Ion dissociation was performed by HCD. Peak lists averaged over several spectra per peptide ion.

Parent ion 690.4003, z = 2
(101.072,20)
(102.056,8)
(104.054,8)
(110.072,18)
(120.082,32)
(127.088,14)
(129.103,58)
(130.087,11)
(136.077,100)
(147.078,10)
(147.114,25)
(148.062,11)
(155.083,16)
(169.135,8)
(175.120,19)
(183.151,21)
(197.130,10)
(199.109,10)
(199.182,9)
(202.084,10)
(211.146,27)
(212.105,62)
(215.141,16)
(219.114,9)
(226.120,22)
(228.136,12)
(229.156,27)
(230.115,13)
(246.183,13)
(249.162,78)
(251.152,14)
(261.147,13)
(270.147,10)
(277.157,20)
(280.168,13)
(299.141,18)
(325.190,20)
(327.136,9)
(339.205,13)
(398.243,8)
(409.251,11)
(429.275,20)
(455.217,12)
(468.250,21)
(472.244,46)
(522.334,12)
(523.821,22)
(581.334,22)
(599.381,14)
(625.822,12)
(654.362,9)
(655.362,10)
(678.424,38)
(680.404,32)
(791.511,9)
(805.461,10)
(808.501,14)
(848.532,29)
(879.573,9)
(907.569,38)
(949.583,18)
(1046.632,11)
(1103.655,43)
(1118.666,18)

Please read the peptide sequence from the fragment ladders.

Precursor at m/z 690.4003 and 2+, hence neutral mass 1378.786 Da.

y ladder (C-terminus first), start = water + proton (19.018):
y1 147.114: +128.096 = K
y2 246.183: +99.069 = V
y3 409.251: +163.068 = Y
y4 522.334: +113.083 = L/I
y? 678.424: +156.090 = possibly R, or G + V (order not shown)
y? 791.511: +113.087 = L/I
y? 848.532: +57.021 = G
y? 949.583: +101.051 = T
y? 1046.632: +97.049 = P
y? 1103.655: +57.023 = G
Whole peptide (MH+) minus the last y ion: 276.14 = possibly L/I + Y (order not shown)

Result: (276.14 Da)GPTGL(156.090 Da)LYVK, incomplete where a mass is shown. I and L are not distinguished.

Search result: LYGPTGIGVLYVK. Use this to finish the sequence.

276.14: LY, 276.147 by calculation
156.090: GV, 156.090 by calculation
Calculated mass 1378.786 Da; observed 1378.786 Da.

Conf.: 0.99
Ion assignments: 129.103 [y1-H2O] | 130.087 [y1-NH3] | 136.077 [immonium Y] | 147.114 [y1] | 228.136 [int(GIG)] | 229.156 [y2-NH3] | 246.183 [y2] | 249.162 [a2] | 277.157 [b2] | 409.251 [y3] | 522.334 [y4] | 523.821 [y10++] | 678.424 [y6] | 791.511 [y7] | 848.532 [y8] | 949.583 [y9] | 1046.632 [y10] | 1103.655 [y11]